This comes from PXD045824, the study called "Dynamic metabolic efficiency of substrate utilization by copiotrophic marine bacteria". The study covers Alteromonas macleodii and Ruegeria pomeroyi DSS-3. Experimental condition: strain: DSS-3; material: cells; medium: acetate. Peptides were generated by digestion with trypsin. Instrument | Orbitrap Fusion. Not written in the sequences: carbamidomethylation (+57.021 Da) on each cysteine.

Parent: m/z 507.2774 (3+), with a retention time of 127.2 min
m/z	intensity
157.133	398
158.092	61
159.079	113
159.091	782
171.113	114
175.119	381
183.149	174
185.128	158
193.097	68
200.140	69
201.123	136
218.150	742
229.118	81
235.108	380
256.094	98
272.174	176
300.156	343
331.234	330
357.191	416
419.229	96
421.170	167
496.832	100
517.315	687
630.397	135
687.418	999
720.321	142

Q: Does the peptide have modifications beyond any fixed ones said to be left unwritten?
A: The answer is no.

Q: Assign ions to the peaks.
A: 157.133 is a2+; 159.091 is imm(W); 171.113 is int. LG; 185.128 is b2+; 200.140 is y2-H2O+; 201.123 is y2-NH3+; 218.150 is y2+; 229.118 is int. DL; 300.156 is b3+; 331.234 is y3+; 357.191 is int. GIW; 421.170 is int. DFGT; 517.315 is y4+; 630.397 is y5+; 687.418 is y6+; 720.321 is b7+

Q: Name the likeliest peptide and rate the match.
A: LADFGTDLGIWIAK - confident